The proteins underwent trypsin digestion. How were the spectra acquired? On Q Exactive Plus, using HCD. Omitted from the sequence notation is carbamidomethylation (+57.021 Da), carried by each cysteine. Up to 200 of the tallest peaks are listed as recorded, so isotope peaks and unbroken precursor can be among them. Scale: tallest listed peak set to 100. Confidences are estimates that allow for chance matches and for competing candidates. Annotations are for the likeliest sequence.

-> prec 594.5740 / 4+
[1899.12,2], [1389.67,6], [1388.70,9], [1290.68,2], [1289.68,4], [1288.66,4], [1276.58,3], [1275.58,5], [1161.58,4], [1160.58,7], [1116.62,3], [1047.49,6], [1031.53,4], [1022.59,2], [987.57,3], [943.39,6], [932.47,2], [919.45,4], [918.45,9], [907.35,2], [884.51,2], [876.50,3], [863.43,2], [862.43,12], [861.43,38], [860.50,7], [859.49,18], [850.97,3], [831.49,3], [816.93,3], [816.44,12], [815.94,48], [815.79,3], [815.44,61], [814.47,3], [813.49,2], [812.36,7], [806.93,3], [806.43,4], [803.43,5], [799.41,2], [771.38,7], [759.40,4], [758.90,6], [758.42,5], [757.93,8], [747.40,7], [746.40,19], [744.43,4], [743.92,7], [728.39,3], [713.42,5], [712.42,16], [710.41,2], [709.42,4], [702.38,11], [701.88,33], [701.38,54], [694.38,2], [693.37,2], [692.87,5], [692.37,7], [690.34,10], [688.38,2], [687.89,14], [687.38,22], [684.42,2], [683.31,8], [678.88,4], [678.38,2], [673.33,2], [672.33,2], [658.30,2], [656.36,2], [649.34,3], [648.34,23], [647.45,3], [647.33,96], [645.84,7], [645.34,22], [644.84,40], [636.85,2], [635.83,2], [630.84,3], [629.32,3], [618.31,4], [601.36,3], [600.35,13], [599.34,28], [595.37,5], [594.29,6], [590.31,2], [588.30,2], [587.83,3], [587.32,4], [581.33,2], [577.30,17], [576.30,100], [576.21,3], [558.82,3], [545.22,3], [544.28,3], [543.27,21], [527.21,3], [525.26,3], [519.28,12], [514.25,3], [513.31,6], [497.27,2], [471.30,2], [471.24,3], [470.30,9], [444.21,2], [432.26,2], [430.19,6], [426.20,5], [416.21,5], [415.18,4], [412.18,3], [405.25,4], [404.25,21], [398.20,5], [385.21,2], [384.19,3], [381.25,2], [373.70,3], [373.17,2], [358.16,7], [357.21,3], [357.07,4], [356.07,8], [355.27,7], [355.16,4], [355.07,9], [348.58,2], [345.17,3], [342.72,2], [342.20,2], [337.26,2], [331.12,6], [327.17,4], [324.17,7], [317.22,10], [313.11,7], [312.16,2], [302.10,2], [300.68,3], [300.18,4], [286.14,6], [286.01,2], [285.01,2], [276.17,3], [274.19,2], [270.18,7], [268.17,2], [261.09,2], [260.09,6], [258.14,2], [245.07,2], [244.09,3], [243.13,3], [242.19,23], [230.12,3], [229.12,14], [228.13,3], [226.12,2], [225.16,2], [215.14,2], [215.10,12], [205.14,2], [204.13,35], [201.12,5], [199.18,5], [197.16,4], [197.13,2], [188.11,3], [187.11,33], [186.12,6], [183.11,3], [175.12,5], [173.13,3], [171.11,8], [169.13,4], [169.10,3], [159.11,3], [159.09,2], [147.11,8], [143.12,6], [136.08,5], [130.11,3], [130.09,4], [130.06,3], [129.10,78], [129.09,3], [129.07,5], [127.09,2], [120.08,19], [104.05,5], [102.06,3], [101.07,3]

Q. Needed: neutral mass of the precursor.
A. Mass (neutral) 2374.267 Da, computed as (m/z − 1.00728) × 4.

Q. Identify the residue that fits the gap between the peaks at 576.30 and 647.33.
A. Subtraction gives 71.03, which matches the residue mass of alanine (A) (71.04).

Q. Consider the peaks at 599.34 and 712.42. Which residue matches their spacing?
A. The gap comes to 113.08. The residue that fits is leucine or isoleucine (L/I), residue mass 113.08.

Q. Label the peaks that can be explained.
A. 101.07 int(AG-CO) | 102.06 imm E | 120.08 imm F | 129.07 int(AG) | 129.10 y1-H2O | 130.09 y1-NH3 | 130.11 y1-H2O M+1 | 143.12 int(VA-CO) | 147.11 y1 | 159.11 y3 2+ | 169.13 b3-H2O 2+ | 171.11 int(VA) | 173.13 int(SI-CO) | 183.11 int(SI-H2O) | 186.12 y2-H2O | 187.11 y2-NH3 | 188.11 y2-NH3 M+1 | 201.12 int(SI) | 204.13 y2 | 205.14 y2 M+1 | 215.10 int(DV) | 215.14 int(EL-CO) | 225.16 b2-NH3 | 228.13 int(VAG) | 229.12 int(LD) | 230.12 int(LD) M+1 | 242.19 b2 | 243.13 int(EL) | 244.09 int(AGD) | 245.07 int(DE) | 258.14 int(KE) | 260.09 int(GDS) | 261.09 int(GDS) M+1 | 276.17 int(FK) | 286.14 int(GDL) | 302.10 int(EGD) | 317.22 y3 | 324.17 y7 2+ | 331.12 int(AGDS) | 337.26 b3-H2O | 342.20 int(DLI) | 355.27 b3 | 357.21 int(KLD) | 358.16 int(LDE) | 373.17 int(GDSI) | 373.70 y8 2+ | 404.25 y4 | 405.25 y4 M+1 | 415.18 int(EGDL) | 430.19 int(KEGD) | 470.30 b4 | 471.24 int(LDEL) | 471.30 b4 M+1 | 519.28 y5 | 558.82 b9 2+ | 576.30 y6 | 577.30 y6 M+1 | 581.33 b5-H2O | 587.32 b10 2+ | 587.83 b10 2+ M+1 | 599.34 b5 | 600.35 b5 M+1 | 601.36 b5 M+2 | 629.32 y7-H2O | 635.83 b11-H2O 2+ | 644.84 b11 2+ | 645.34 b11 2+ M+1 | 645.84 b11 2+ M+2 | 647.33 y7 | 648.34 y7 M+1 | 649.34 y7 M+2 | 684.42 a6 | 692.37 b12-H2O 2+ | 701.38 b12 2+ | 701.88 b12 2+ M+1 | 702.38 b12 2+ M+2 | 712.42 b6 | 713.42 b6 M+1 | 728.39 y8-H2O | 746.40 y8 | 747.40 y8 M+1 | 757.93 b13 2+ | 758.90 y15 2+ | 759.40 y15 2+ M+1 | 806.43 b14-H2O 2+ | 806.93 b14-H2O 2+ M+1 | 815.44 b14 2+ | 815.94 b14 2+ M+1 | 816.44 b14 2+ M+2 | 859.49 b7 | 860.50 b7 M+1 | 861.43 y9 | 862.43 y9 M+1 | 863.43 y9 M+2 | 1116.62 b9 | 1388.70 y14

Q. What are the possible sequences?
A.
* LKLDELFKEGDLIDVAGDSIGK 99%

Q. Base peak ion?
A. Ion: y6. m/z: 576.30. Corresponds to the last 6 residues (GDSIGK), charge 1+.